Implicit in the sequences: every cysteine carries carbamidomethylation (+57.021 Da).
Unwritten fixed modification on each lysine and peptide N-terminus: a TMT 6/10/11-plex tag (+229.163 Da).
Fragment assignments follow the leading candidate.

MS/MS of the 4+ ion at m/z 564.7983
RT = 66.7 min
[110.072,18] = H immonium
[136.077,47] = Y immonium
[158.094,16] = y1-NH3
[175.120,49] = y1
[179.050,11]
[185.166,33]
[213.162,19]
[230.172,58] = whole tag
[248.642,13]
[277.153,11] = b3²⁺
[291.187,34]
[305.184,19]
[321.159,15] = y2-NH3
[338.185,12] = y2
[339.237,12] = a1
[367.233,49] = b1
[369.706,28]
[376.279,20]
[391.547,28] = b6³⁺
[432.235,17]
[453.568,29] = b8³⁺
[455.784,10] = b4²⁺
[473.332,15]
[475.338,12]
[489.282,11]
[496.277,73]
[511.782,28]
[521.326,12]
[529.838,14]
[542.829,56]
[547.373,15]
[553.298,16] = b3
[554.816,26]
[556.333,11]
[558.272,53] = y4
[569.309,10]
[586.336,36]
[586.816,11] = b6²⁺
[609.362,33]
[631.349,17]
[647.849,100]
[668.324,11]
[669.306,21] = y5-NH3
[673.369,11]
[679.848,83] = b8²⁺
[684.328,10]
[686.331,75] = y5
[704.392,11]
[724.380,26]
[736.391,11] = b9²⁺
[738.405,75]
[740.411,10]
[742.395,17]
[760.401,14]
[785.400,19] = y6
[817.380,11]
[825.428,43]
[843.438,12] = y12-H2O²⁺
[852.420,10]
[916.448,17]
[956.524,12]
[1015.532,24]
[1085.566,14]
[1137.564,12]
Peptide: HADKM(ox)DADLVQGYYR
Confidence in the match: 99%
Not ruled out: -
Chemical formula: C93[13C]8H156N24[15N]2O30S
Calculated mass: 2255.1410 Da
Precursor error: +10.2 ppm
Stretches of unproven order: A2-D3, M5-D6, A7-D8, G12-Y13

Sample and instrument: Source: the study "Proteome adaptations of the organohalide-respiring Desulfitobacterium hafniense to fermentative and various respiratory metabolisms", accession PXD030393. Organism of origin: Desulfitobacterium hafniense DCB-2. Experimental condition: strain: DCB-2; material: cells; extract: OFF-Gel peptide fraction; fraction: 05. Cleaved with trypsin. Acquisition details: instrument Orbitrap Fusion Lumos, fragmentation HCD.